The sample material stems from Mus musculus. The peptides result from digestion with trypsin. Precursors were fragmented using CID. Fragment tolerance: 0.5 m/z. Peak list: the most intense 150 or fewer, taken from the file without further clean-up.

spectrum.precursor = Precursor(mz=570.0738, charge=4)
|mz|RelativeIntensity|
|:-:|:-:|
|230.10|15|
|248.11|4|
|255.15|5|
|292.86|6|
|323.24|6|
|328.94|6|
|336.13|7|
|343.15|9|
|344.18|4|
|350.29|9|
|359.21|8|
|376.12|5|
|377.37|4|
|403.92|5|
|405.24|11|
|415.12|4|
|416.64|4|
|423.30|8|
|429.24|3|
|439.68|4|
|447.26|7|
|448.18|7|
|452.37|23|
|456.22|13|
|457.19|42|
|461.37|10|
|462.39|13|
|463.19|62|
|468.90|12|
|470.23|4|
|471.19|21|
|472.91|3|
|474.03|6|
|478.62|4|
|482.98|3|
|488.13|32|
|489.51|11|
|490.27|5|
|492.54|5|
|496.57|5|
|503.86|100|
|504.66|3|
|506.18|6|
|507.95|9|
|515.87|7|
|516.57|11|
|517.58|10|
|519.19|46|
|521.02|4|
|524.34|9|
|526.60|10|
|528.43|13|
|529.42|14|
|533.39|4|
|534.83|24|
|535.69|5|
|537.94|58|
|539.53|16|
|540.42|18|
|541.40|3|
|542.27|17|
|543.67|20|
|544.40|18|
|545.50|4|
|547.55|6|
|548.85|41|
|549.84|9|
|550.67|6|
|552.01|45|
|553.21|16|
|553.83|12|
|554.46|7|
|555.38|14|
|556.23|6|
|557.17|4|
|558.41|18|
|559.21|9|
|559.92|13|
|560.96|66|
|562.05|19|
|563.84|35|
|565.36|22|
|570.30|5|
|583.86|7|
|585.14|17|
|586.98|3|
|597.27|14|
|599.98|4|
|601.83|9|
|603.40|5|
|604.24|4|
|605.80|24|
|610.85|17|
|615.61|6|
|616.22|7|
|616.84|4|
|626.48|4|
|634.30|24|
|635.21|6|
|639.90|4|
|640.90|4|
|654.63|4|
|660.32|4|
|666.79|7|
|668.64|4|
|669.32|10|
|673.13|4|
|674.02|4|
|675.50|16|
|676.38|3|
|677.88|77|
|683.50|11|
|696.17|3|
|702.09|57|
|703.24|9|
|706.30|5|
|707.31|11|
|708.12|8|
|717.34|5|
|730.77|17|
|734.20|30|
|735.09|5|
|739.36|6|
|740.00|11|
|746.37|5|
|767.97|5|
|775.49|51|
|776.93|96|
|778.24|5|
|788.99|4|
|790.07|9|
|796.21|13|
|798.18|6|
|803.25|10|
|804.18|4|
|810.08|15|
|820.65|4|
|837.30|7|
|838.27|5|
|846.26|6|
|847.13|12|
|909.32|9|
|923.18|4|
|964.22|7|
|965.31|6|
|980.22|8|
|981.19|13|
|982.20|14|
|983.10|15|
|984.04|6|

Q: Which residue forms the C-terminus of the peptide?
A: Arginine (R)

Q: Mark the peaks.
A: 343.15 [y3], 359.21 [b1], 488.13 [b2], 605.80 [y9^2+], 634.30 [y10^2+], 677.88 [y11^2+], 702.09 [b16^3+], 847.13 [y14^2+]

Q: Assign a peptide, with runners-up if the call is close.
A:
1. [TMT6plex]-EEPPQLSGPEAGRK[TMT6plex]PAR	99%

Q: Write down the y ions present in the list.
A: y3, y9, y10, y11 and y14.

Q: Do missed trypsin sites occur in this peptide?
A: 1 missed, following R13.

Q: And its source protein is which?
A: Protein PRRC2A (Prrc2a, Q7TSC1), residues 891 to 907.

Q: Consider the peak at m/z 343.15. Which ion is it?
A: That's y3 at m/z 343.15, in other words the last 3 residues (PAR), charge 1+.